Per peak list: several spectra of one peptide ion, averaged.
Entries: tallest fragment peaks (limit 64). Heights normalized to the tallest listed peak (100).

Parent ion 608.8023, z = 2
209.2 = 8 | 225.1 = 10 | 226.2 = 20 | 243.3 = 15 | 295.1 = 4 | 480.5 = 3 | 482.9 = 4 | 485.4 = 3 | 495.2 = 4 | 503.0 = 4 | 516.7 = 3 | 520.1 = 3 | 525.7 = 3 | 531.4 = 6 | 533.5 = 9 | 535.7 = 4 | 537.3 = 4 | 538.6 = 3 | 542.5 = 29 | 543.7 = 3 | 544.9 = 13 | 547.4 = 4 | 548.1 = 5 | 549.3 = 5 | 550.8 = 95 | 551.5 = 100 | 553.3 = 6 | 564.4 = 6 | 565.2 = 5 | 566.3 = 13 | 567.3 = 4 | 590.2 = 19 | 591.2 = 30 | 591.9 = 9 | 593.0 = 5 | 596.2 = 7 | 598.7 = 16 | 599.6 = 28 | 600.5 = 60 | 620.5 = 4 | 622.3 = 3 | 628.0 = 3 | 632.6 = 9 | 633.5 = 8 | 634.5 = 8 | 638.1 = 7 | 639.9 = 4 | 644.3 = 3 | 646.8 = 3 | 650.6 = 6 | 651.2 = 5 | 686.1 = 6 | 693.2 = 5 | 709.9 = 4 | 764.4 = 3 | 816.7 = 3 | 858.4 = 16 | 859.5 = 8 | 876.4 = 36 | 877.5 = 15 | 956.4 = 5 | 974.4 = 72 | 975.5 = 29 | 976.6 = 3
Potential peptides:
#1 NKPLLSS[Phospho]YSK (tentative)
#2 NKPLLSSYS[Phospho]K (speculative)
#3 NKPLLS[Phospho]SYSK (speculative)
Positional isomers that this scan does not fully resolve.
Interpreted peaks, assuming the first: 225.1: b2-H2O+, 226.2: b2-NH3+, 243.3: b2+, 549.3: b5-NH3+, 551.5: y9++, 553.3: y5-H3PO4+, 564.4: y4+, 566.3: b5+, 567.3: b5+ M+1, 651.2: y5+, 764.4: y6+, 876.4: y8-H3PO4+, 956.4: y8-H2O+, 974.4: y8+, 975.5: y8+ M+1

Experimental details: Species sampled: Plasmodium falciparum. Fragmentation was done with CID. Fragment masses are of low resolution, good to about 0.5 m/z.